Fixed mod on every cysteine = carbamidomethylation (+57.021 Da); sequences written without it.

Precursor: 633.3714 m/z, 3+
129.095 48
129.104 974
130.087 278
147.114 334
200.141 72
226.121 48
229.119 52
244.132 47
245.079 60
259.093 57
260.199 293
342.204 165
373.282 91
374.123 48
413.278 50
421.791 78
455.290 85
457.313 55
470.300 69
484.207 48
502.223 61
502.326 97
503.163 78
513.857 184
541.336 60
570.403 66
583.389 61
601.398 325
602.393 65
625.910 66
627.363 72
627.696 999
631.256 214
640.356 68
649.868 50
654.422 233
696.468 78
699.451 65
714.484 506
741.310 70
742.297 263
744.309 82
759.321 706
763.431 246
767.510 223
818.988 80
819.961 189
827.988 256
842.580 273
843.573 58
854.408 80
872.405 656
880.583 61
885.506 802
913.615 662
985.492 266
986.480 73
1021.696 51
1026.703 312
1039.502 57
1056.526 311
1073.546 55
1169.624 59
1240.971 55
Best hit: KDEEEQILAKIVELLK
Reliability: high
PTMs: none
Formula: C85H148N20O28
Calculated monoisotopic mass: 1897.0772 Da
Mass error: +8.0 ppm
Bonds covered: 14 of 15
Source protein: Apoptosis facilitator Bcl-2-like protein 14 (BCL2L14, Q9BZR8)
Location: 202-217
Species: Homo sapiens
Measured neutral mass: 1897.092 Da
Residues the ladder does not order: none
Matched peaks: 627.696 precursor-NH3^3, 129.104 y_1-H2O, 885.506 y_15^2, 759.321 b_6, 913.615 y_8, 872.405 b_7, 714.484 y_6, 147.114 y_1, 601.398 y_5, 1026.703 y_9, 1056.526 b_9, 260.199 y_2, 130.087 y_1-NH3, 842.580 y_7, 985.492 b_8, 742.297 b_6-NH3, 827.988 y_14^2, 631.256 b_5, 819.961 b_14^2, 513.857 y_9^2, 342.204 int(IVE), 502.326 y_4, 373.282 y_3, 455.290 int(IVEL), 854.408 b_7-H2O, 818.988 y_14-H2O^2, 696.468 y_6-H2O, 421.791 y_7^2, 503.163 int(DEEE), 627.363 precursor-H2O^3, 200.141 int(AK), 741.310 b_6-H2O, 470.300 int(KIVE), 640.356 b_11-H2O^2, 625.910 y_11-NH3^2, 570.403 y_10^2, 502.223 b_4, 583.389 y_5-H2O, 245.079 int(DE), 259.093 int(EE), 1039.502 b_9-NH3, 457.313 y_8^2, 229.119 int(VE), 413.278 y_7-NH3^2, 226.121 b_2-H2O, 374.123 int(DEE), 484.207 b_4-H2O, 244.132 b_2

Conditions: The sample comes from Homo sapiens. The digestion used trypsin. The experiment used HCD for fragmentation.